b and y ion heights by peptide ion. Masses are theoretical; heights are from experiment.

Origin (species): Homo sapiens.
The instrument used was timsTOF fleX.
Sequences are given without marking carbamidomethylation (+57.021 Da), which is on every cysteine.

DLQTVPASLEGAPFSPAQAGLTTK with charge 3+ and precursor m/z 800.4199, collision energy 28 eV
357.18, 55% b3+
443.75, 75% y9++
458.22, 16% b4+
487.27, 32% y10++
519.31, 16% y5+
557.29, 46% b5+
560.80, 29% y11++
590.35, 44% y6+
609.33, 100% y12++
644.85, 32% y13++
654.35, 26% b6+
673.36, 27% y14++
718.41, 10% y7+
725.38, 21% b7+
737.88, 34% y15++
789.45, 5% y8+
794.42, 25% y16++
812.41, 37% b8+
837.94, 29% y17++
886.50, 39% y9+
921.98, 40% y19++
971.52, 22% y20++
973.53, 11% y10+
1022.04, 28% y21++
1086.07, 37% y22++
1111.56, 28% b11+
1120.60, 4% y11+
1182.60, 37% b12+
1217.65, 45% y12+
1345.71, 20% y14+

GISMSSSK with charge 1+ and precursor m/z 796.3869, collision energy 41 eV
321.18, 47% y3+
408.21, 100% y4+
539.25, 63% y5+
563.25, 12% b6+
626.28, 58% y6+
650.28, 28% b7+

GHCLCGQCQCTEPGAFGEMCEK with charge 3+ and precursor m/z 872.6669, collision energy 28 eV
551.20, 92% b9++
563.24, 88% y10++
567.23, 90% y4+
628.23, 60% b5+
631.22, 70% b10++
678.28, 52% y12++
681.74, 77% b11++
685.25, 77% b6+
696.27, 50% y5+
746.27, 100% b12++
753.29, 69% y6+
813.31, 54% b7+
823.30, 47% b14++
858.82, 60% b15++
900.36, 23% y7+
902.34, 74% y15++
932.36, 39% b16++
971.40, 63% y8+
994.88, 90% y17++
1025.39, 55% b18++
1028.42, 21% y9+
1074.90, 25% y18++
1090.91, 42% b19++
1101.40, 10% b9+
1125.47, 37% y10+
1254.51, 27% y11+
1355.56, 32% y12+

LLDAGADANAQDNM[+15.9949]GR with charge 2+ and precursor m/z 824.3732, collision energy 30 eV
342.20, 34% b3+
413.24, 100% b4+
541.30, 34% b6+
656.33, 49% b7+
727.36, 12% b8+
921.38, 55% y8+
992.42, 66% y9+
1107.45, 62% y10+
1235.51, 15% y12+
1421.57, 85% y14+

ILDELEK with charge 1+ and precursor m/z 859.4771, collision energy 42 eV
227.18, 35% b2+
342.20, 63% b3+
471.24, 100% b4+
518.28, 31% y4+
584.33, 37% b5+
633.31, 18% y5+
746.39, 24% y6+

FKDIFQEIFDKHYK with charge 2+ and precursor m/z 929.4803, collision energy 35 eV
310.18, 69% y2+
391.20, 10% b3+
447.24, 100% y3+
504.28, 62% b4+
575.33, 87% y4+
651.35, 72% b5+
690.36, 77% y5+
837.43, 52% y6+
950.51, 63% y7+
1021.54, 70% b8+